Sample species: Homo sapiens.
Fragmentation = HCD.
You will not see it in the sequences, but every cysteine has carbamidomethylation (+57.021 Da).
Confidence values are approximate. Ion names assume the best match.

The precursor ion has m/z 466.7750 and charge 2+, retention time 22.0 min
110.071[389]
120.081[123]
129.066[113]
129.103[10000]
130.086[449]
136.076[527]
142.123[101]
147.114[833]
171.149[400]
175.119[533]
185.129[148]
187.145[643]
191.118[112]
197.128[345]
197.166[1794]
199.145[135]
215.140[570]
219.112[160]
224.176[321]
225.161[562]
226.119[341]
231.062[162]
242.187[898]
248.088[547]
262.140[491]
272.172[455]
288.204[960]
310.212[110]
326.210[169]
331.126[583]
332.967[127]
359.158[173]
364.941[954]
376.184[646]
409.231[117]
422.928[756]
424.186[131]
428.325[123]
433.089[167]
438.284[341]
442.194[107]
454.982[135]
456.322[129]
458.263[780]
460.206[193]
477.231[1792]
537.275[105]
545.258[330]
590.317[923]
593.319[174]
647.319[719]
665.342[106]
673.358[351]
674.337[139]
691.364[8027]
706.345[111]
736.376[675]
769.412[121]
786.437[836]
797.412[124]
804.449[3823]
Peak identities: 129.103 [y1-18] | 130.086 [y1-17] | 147.114 [y1] | 187.145 [int(IT-28)] | 197.128 [int(IT-18)] | 215.140 [int(IT)] | 224.176 [b2-18] | 225.161 [b2-17] | 242.187 [b2] | 262.140 [y2] | 326.210 [b3-17] | 331.126 [int(TND)] | 359.158 [y3-17] | 376.184 [y3] | 428.325 [a4] | 456.322 [b4] | 458.263 [precursor-17(2+)] | 460.206 [y4-17] | 477.231 [y4] | 590.317 [y5] | 673.358 [y6-18] | 674.337 [y6-17] | 691.364 [y6] | 769.412 [b7-17] | 786.437 [b7] | 804.449 [y7]
Best hit: KITITNDK
P(correct): 99%
Also possible: -
Molecular formula: C40H73N11O14; Neutral mass: 931.535 Da